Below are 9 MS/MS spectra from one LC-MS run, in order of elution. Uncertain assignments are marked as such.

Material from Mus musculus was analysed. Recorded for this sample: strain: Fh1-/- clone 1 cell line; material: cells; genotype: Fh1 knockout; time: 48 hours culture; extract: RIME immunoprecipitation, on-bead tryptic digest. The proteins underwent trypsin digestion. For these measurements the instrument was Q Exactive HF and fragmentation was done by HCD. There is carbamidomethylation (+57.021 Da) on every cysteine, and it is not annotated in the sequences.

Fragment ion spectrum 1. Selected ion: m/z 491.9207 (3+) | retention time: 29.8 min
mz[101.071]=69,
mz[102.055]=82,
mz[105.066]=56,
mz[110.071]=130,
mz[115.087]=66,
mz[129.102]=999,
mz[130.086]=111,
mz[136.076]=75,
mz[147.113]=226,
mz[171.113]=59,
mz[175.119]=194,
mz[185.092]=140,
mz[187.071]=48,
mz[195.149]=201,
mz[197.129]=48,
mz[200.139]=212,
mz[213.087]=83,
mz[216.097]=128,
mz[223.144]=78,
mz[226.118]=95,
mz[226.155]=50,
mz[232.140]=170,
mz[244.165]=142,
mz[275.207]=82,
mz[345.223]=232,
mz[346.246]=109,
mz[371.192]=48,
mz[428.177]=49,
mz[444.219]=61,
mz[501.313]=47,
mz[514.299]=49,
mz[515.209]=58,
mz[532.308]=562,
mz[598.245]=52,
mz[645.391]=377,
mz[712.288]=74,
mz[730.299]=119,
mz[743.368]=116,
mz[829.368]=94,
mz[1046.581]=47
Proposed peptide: DPSQSTNVLGEAKK [99%]
Modifications: none
Protein's organism: Staphylococcus aureus
Precursor neutral mass: 1472.740 Da
Fragment ions:
mz,ion
101.071,Q immonium
102.055,E immonium
129.102,y1-H2O
130.086,y1-NH3
147.113,y1
185.092,a2
213.087,b2
275.207,y2
346.246,y3
371.192,int. LGEA
428.177,b4
514.299,y5-H2O
515.209,b5
532.308,y5
598.245,b6-H2O
645.391,y6
712.288,b7-H2O
730.299,b7
829.368,b8
1046.581,y10

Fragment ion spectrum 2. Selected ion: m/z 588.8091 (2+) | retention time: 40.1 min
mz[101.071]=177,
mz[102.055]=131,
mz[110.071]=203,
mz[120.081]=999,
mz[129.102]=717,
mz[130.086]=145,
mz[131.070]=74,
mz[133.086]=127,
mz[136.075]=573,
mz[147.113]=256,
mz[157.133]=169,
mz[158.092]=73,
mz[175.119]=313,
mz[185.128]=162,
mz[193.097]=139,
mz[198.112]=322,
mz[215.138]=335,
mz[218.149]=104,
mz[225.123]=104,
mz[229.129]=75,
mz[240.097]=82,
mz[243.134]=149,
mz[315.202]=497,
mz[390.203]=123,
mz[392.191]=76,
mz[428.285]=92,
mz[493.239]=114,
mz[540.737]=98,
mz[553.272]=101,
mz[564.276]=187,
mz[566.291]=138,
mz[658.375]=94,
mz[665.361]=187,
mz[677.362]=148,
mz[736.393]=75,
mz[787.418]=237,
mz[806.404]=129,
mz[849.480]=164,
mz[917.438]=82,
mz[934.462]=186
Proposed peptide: FK[Glutaryl]ETELPAK [90%]
Modifications: glutarylation on K2
Protein's organism: Mus musculus
Precursor neutral mass: 1175.604 Da
Fragment ions:
mz,ion
102.055,E immonium
120.081,F immonium
129.102,y1-H2O
130.086,y1-NH3
147.113,y1
218.149,y2
315.202,y3
390.203,b2
428.285,y4
658.375,y6
787.418,y7

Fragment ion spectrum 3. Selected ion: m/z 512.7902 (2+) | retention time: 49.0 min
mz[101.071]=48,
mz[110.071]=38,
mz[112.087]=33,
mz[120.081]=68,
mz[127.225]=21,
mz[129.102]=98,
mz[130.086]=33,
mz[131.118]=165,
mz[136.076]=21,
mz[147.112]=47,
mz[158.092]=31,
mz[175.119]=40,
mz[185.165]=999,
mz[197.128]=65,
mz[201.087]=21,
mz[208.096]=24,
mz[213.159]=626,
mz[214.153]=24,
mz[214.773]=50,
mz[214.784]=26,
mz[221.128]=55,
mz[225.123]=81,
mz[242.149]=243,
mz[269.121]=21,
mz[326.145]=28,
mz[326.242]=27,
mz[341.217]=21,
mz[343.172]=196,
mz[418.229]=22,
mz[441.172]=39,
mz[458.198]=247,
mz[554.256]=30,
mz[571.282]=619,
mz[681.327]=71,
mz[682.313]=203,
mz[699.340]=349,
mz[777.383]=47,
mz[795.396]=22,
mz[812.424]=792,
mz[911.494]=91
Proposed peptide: IVLQIDN[Ammonia-loss]AR [75%]
Precursor neutral mass: 1023.566 Da
Fragment ions:
mz,ion
101.071,Q immonium
112.087,R-NH3 immonium
158.092,y1-NH3
175.119,y1
185.165,a2
213.159,b2
214.153,int. LQ-CO
242.149,int. LQ
326.145,y3-NH3
326.242,b3
341.217,int. VLQ
343.172,y3
441.172,y4-NH3
458.198,y4
554.256,y5-NH3
571.282,y5
681.327,y6-H2O
682.313,y6-NH3
699.340,y6
795.396,y7-NH3
812.424,y7
911.494,y8

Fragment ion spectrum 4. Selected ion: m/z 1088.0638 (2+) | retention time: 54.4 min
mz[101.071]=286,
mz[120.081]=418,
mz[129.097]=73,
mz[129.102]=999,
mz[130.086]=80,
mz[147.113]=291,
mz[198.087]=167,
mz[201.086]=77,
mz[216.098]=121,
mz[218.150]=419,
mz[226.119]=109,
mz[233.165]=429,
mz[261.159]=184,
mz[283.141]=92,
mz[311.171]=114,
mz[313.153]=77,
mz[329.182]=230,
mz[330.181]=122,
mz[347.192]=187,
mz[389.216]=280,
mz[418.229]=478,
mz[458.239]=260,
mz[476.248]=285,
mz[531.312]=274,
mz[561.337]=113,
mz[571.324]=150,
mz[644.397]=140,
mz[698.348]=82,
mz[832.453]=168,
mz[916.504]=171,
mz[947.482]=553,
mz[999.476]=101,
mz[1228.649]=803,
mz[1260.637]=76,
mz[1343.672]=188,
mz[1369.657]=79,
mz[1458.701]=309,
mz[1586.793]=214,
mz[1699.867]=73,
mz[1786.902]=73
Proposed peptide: FIQSLKDDPSQSANLLAEAK [99%]
Modifications: none
Protein's organism: Staphylococcus aureus
Precursor neutral mass: 2174.113 Da
Fragment ions:
mz,ion
101.071,Q immonium
120.081,F immonium
129.102,y1-H2O
130.086,y1-NH3
147.113,y1
198.087,int. QS-H2O
201.086,int. AE
216.098,int. QS
218.150,y2
233.165,a2
261.159,b2
329.182,y3-H2O
347.192,y3
389.216,b3
418.229,y4
458.239,b4-H2O
476.248,b4
531.312,y5
571.324,b5-H2O
644.397,y6
832.453,b7
916.504,y9
947.482,b8
1228.649,y12
1343.672,y13
1458.701,y14
1586.793,y15
1699.867,y16
1786.902,y17

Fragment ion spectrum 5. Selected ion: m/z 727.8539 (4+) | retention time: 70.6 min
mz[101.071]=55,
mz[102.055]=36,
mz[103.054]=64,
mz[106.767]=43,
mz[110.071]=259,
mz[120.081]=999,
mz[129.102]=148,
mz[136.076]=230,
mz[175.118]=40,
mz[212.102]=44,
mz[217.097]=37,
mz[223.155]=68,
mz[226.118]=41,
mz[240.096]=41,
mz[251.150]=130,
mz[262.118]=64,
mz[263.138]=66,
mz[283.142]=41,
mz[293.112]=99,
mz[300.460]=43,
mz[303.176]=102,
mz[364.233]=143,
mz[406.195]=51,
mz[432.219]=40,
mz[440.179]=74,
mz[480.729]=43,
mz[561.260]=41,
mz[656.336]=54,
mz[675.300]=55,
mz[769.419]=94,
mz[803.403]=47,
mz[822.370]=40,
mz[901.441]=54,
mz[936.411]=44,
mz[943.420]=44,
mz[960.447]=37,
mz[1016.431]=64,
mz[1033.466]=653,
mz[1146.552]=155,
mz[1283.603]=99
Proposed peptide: FNKEQQNAFYEILHLPNFNEEQR [75%]
Precursor neutral mass: 2907.386 Da
Fragment ions:
mz,ion
101.071,Q immonium
102.055,E immonium
110.071,H immonium
120.081,F immonium
136.076,Y immonium
175.118,y1
212.102,int. PN
223.155,int. LH-CO
251.150,int. LH
262.118,b2
293.112,int. YE
303.176,y2
364.233,int. ILH
406.195,int. YEI
432.219,y3
440.179,int. FYE
480.729,b8^2
561.260,y4
675.300,y5
822.370,y6
901.441,y14^2
936.411,y7
943.420,b8-NH3
960.447,b8
1016.431,y8-NH3
1033.466,y8
1146.552,y9
1283.603,y10

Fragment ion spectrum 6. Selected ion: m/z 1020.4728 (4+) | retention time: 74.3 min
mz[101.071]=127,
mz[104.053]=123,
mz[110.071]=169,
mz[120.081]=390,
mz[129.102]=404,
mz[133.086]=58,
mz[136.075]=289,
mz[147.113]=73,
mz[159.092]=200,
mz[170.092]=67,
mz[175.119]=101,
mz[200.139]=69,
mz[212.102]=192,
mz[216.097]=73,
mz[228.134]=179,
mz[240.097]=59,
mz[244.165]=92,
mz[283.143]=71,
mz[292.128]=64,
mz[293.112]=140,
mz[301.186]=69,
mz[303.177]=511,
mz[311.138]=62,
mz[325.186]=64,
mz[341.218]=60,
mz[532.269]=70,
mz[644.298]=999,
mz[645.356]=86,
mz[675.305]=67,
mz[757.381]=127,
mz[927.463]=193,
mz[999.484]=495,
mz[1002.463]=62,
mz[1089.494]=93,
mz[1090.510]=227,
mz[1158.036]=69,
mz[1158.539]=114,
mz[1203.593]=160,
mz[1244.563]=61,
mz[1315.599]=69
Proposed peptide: RAFEETQIDIPGGGSHGGSSMSLWEVMQSNMIPEDQR isolated at M+2 [85%]
Modifications: none
Protein's organism: Mus musculus
Precursor neutral mass: 4077.862 Da (M+2 peak)
Fragment ions:
mz,ion
101.071,Q immonium
104.053,M immonium
110.071,H immonium
120.081,F immonium
159.092,W immonium
175.119,y1
212.102,int. PGG
216.097,int. QS
303.177,y2
325.186,int. IPGG
644.298,y5
757.381,y6
1002.463,y8
1089.494,y9
1090.510,b9
1158.036,b23^2
1158.539,b23^2 M+1
1203.593,b10
1315.599,b25^2

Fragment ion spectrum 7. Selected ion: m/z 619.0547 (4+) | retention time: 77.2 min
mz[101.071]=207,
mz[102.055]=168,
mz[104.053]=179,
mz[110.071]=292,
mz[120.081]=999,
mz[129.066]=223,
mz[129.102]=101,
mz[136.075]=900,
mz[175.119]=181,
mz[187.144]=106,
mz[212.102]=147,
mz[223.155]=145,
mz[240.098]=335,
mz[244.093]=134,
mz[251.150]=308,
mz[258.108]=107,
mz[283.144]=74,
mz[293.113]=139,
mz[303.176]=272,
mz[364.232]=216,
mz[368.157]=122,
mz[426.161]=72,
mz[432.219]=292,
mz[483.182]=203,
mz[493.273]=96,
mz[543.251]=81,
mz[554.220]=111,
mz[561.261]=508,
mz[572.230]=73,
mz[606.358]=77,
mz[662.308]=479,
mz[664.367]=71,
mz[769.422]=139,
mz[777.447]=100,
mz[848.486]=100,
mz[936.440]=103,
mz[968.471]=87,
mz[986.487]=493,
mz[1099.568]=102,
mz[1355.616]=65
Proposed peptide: EQQN[Deamidated]AFYEILHLPNLTEEQR [85%]
Modifications: deamidation on N4
Protein's organism: Staphylococcus aureus
Precursor neutral mass: 2472.190 Da
Fragment ions:
mz,ion
101.071,Q immonium
102.055,a1
110.071,H immonium
120.081,F immonium
136.075,Y immonium
175.119,y1
212.102,int. PN
223.155,int. LH-CO
240.098,b2-H2O
244.093,int. QN[Deamidated]
251.150,int. LH
258.108,b2
293.113,int. YE
303.176,y2
364.232,int. ILH
368.157,b3-H2O
432.219,y3
483.182,b4-H2O
493.273,int. EILH
543.251,y4-H2O
554.220,b5-H2O
561.261,y4
572.230,b5
662.308,y5
968.471,y8-H2O
986.487,y8
1099.568,y9

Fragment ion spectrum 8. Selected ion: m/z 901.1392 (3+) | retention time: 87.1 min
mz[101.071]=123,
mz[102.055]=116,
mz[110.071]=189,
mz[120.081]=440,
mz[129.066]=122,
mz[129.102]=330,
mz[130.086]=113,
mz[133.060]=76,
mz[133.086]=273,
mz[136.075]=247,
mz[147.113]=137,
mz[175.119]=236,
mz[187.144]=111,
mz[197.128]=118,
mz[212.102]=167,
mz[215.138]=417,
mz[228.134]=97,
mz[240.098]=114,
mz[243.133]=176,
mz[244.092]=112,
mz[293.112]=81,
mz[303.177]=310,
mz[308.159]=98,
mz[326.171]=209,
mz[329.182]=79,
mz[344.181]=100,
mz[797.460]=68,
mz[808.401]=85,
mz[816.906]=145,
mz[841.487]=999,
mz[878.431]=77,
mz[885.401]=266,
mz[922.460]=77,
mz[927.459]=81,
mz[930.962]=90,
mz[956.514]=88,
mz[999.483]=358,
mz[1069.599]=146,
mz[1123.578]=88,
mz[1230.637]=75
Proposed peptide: EITINQSLLAPLSVDIDPTIQQVR, carrying a calcium ion in place of two protons (+37.947 Da) at an undetermined site [40%]
Precursor neutral mass: 2700.396 Da
Fragment ions:
mz,ion
101.071,Q immonium
102.055,a1
175.119,y1
215.138,a2
243.133,b2
326.171,b3-H2O
329.182,int. TIN
344.181,b3
841.487,y7
956.514,y8
1069.599,y9

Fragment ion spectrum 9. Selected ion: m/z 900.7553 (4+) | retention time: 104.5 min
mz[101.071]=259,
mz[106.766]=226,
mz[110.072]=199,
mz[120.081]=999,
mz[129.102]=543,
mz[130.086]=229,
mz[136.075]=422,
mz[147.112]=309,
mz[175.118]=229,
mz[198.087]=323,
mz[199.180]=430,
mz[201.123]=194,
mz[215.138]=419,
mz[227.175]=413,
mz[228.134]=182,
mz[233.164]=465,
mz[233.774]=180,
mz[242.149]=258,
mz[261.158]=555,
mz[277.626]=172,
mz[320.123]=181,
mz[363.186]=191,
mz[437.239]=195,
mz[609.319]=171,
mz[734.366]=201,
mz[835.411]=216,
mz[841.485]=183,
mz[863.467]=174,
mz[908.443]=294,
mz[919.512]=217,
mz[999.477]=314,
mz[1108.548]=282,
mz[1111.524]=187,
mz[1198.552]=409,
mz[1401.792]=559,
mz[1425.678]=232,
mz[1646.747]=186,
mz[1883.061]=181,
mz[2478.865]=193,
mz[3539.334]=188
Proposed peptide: ILLFAAQASHHLVPPEIIQSLLVTVANNFVTDK isolated at M+1 [85%]
Modifications: none
Protein's organism: Mus musculus
Precursor neutral mass: 3598.992 Da (M+1 peak)
Fragment ions:
mz,ion
101.071,Q immonium
110.072,H immonium
120.081,F immonium
129.102,y1-H2O
130.086,y1-NH3
147.112,y1
199.180,a2
227.175,b2
363.186,y3
437.239,int. PPEI
609.319,y5
908.443,y8
919.512,b17^2
1108.548,y10
1401.792,b13